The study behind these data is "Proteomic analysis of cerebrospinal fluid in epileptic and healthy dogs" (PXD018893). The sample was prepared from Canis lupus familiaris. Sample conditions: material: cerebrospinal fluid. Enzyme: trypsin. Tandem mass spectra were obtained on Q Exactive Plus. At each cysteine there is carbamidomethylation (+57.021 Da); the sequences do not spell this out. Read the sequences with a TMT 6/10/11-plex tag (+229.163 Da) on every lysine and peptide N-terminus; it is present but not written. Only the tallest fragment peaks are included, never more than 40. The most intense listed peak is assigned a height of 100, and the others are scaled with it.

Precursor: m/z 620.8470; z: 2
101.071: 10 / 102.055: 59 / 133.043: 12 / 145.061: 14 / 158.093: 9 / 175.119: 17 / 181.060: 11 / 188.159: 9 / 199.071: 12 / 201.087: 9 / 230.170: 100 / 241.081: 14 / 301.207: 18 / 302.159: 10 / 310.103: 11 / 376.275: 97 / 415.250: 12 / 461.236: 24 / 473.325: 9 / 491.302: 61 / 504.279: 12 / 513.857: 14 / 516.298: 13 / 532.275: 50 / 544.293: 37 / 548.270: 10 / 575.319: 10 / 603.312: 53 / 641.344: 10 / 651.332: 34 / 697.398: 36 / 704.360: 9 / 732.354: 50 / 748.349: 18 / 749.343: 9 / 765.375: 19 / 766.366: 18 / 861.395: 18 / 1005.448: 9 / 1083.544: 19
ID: GQEPPGTLGR
Estimated confidence: 90%
Molecular formula: C50[13C]4H90N15[15N]O17
Calculated mass: 1239.6774 Da
Precursor mass error: +1.6 ppm
Bond coverage: 4 of 9
Protein: G protein-coupled receptor 37 (GPR37, A0A8C0RKU2)
Residues: 127-136
Organism: Canis lupus
Neutral mass: 1239.679 Da
Order not shown by the fragments: G1-Q2, P5-G9
Annotation: 175.119 (y1); 697.398 (y7); 415.250 (b2); 544.293 (b3); 641.344 (b4); 158.093 (y1-NH3); 516.298 (a3); 101.071 (immonium Q); 102.055 (immonium E); 230.170 (cleaved tag)